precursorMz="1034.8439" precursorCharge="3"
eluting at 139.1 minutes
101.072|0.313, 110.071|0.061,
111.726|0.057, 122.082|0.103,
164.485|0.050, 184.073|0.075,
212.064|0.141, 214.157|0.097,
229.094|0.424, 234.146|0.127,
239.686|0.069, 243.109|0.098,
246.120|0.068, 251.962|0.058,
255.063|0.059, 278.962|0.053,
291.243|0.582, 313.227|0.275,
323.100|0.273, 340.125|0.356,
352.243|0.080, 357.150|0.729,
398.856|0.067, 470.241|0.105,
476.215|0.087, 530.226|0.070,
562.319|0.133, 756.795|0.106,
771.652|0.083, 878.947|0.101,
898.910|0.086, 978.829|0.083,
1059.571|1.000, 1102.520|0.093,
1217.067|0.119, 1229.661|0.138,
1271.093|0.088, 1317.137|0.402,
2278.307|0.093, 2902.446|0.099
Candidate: NNQLSIDDWIFAMSTHGIPADTISQISK [0.90]
Modified residues: none | Mass error: -0.9 ppm | Matched intensity: 60% | Backbone bonds with an ion: 8 of 27 | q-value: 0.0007 | Measured neutral mass: 3101.510 Da
Annotation:
  234.146 y2
  562.319 y5
  1059.571 y10
  1229.661 y12
  878.947 y17^2+
  1317.137 y24^2+
  229.094 b2
  357.150 b3
  470.241 b4
  1271.093 b23^2+
  212.064 b2-17
  340.125 b3-17
  243.109 NQ internal
  530.226 IDDW internal
  101.072 imm Q
  110.071 imm H

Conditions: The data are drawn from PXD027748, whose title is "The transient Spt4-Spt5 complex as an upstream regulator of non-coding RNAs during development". In terms of species, the sample is from Paramecium tetraurelia. Sample conditions: material: whole-cell extract; time: beginning of sexual cycle (meiosis); medium: WGP medium, then starved; extract: anti-FLAG immunoprecipitate. The sample was digested using trypsin. Note that the instrument was Q Exactive.